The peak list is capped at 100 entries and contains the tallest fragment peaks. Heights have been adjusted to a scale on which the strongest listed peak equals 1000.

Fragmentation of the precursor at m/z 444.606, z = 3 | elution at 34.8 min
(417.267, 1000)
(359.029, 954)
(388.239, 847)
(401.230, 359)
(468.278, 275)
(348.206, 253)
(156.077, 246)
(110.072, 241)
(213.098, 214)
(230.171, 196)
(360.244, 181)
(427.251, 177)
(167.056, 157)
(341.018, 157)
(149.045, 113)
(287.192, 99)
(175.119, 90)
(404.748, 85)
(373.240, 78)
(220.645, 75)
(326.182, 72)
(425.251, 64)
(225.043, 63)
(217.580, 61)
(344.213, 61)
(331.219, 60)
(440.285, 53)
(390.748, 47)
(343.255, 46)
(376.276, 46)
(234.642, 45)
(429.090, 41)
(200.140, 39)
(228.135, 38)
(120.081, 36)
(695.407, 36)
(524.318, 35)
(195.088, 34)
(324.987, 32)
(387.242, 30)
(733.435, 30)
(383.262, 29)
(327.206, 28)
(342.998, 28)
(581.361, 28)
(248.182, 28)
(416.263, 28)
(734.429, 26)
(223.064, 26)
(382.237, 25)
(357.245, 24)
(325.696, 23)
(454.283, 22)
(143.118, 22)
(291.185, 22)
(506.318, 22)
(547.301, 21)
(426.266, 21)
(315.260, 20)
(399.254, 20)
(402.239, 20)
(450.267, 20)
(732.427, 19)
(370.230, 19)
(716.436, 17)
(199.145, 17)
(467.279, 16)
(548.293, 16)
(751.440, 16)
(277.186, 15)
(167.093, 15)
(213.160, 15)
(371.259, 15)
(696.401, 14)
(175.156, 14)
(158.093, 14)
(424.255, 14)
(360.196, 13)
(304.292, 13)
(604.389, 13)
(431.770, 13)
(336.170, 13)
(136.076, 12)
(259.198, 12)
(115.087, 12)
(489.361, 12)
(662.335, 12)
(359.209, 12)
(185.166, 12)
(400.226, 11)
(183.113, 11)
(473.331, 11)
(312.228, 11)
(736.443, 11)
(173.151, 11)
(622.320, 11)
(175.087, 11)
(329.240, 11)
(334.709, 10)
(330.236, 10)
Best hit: [+229.1629]-THINIVVIGH
Estimated probability: 99%
Mods: a TMT 6/10/11-plex tag on the N-terminus | Molecular formula: C58[13C]4H103N16[15N]O15 | Share of listed intensity explained: 26% | Measured neutral mass: 1330.796 Da | Residues whose order the peaks leave open: none
Marked peaks: 110.072 (immonium H); 156.077 (y1); 195.088 (y2-H2O); 213.098 (y2); 230.171 (cleaved tag); 234.642 (b2(2+)); 291.185 (b3(2+)); 312.228 (internal IVV); 326.182 (y3); 331.219 (b1); 348.206 (b4(2+)); 404.748 (b5(2+)); 424.255 (y8-NH3(2+)); 425.251 (y4); 440.285 (a2); 450.267 (b2-H2O); 454.283 (b6(2+)); 468.278 (b2); 524.318 (y5); 581.361 (b3); 695.407 (b4); 751.440 (y7)

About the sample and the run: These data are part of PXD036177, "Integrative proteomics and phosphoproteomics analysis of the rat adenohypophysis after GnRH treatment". Species: Rattus norvegicus. Digestion protease: trypsin. Data were collected with HCD fragmentation on Q Exactive HF.